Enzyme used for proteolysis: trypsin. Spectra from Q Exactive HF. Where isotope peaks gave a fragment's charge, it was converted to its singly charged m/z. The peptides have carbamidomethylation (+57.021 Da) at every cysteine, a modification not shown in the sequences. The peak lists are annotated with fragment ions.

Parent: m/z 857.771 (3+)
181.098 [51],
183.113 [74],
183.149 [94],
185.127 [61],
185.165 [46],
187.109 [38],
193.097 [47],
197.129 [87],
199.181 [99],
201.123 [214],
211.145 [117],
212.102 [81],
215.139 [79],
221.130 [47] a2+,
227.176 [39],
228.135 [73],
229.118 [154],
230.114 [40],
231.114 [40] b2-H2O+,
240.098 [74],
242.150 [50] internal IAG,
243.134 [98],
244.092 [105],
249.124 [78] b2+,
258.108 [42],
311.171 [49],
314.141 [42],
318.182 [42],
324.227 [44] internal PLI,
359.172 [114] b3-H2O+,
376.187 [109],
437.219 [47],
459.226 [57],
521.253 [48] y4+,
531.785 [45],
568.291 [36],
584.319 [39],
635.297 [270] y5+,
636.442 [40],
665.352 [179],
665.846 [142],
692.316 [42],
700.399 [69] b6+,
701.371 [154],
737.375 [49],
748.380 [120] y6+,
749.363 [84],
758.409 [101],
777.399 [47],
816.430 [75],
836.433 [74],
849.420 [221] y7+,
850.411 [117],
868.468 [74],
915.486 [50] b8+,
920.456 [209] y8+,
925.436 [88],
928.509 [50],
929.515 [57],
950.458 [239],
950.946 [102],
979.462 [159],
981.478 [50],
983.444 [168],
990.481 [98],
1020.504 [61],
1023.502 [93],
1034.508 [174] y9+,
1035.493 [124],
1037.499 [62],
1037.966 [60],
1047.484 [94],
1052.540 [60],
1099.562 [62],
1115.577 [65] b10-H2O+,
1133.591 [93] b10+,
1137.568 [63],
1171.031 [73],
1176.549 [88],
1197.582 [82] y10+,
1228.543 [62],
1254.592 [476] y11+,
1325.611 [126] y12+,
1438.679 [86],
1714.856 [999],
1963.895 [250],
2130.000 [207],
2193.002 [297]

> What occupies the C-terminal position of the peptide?
R = arginine.

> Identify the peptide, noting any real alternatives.
FTQPLINTFAIAGYNATLNCSVR
Reliability: very strong, 99%

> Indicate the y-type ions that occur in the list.
y4, y5, y6, y7, y8, y9, y10, y11 and y12.

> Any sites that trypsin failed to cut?
No, none.

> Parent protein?
Myosin-binding protein C, slow-type isoform X1 (mybpc1, A0AC58J6F6), residues 1206 to 1228.